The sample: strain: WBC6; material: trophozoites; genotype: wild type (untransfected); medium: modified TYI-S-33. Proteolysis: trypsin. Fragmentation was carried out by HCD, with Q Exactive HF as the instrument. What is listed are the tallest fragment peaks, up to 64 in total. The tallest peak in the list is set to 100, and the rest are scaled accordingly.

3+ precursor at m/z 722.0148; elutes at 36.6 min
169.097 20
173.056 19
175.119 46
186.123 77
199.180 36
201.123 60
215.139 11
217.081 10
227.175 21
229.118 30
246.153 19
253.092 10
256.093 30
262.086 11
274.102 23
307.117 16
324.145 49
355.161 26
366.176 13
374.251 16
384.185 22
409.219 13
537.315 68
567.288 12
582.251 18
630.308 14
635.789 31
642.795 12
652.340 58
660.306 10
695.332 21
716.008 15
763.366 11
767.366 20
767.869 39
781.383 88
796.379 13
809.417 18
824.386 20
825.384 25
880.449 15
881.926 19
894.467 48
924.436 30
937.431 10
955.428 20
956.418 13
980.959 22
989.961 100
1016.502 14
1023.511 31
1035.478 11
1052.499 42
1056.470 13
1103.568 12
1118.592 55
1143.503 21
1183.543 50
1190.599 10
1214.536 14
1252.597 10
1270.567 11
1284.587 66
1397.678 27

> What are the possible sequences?
1) GKSELDHLTC(cam)ELEDYKAR (almost certain)

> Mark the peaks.
y1 (175.119), y2 (246.153), y3 (374.251), y4 (537.315), y5 (652.340), y6 (781.383), y7 (894.467), y8 (1023.511), y9 (1183.543), y10 (1284.587), y10++ (642.795), y11 (1397.678), y12++ (767.869), y13++ (825.384), y14++ (881.926), y16++ (989.961), y16+++ (660.306), b2 (186.123), b6 (630.308), b7 (767.366), b7++ (384.185), b8 (880.449), b11 (1270.567), b11++ (635.789), y6-H2O (763.366), y16-H2O++ (980.959), b2-NH3 (169.097), precursor-H2O+++ (716.008), internal LD-CO (201.123), internal LT (215.139), internal SE (217.081), internal LD (229.118), internal DH (253.092), internal TC(cam) (262.086), internal LDH (366.176)